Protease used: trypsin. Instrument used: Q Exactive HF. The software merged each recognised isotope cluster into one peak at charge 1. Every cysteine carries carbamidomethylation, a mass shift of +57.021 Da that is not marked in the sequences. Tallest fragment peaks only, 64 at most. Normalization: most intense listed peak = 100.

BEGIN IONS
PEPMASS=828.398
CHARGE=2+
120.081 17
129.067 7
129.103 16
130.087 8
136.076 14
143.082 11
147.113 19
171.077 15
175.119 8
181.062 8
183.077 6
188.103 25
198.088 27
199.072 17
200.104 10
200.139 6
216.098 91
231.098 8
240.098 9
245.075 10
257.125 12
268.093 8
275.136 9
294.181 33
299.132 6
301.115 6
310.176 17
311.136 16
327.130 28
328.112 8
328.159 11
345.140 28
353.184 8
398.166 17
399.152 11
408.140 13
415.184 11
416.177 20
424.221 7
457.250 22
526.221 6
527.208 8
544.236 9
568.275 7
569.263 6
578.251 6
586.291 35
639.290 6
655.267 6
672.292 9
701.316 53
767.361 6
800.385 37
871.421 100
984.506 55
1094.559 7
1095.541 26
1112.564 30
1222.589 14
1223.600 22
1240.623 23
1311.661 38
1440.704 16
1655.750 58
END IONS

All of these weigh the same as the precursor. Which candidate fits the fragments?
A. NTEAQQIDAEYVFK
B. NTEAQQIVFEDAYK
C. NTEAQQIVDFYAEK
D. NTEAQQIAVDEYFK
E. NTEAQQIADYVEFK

Choose D, NTEAQQIAVDEYFK. Totals of matched b and y ions: 13 for A, 13 for B, 12 for C, 17 for D and 14 for E.

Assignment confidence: 0.99
Peak annotations: 147.113 [y1 +K], 294.181 [y2 +F], 457.250 [y3 +Y], 586.291 [y4 +E], 701.316 [y5 +D], 800.385 [y6 +V], 871.421 [y7 +A], 984.506 [y8 +I], 1112.564 [y9 +Q], 1240.623 [y10 +Q], 1311.661 [y11 +A], 1440.704 [y12 +E], 216.098 [b2 +NT], 345.140 [b3 +E], 416.177 [b4 +A], 544.236 [b5 +Q], 672.292 [b6 +Q], 129.103 [y1-18], 130.087 [y1-17], 568.275 [y4-18], 569.263 [y4-17], 1094.559 [y9-18], 1095.541 [y9-17], 1223.600 [y10-17], 198.088 [b2-18], 199.072 [b2-17], 327.130 [b3-18], 328.112 [b3-17], 398.166 [b4-18], 399.152 [b4-17], 526.221 [b5-18], 527.208 [b5-17], 655.267 [b6-17], 188.103 [a2], 200.104 [int. AQ], 231.098 [int. TE], 257.125 [int. QQ], 408.140 [int. DEY], 415.184 [int. AVDE], 120.081 [Imm-F], 136.076 [Imm-Y]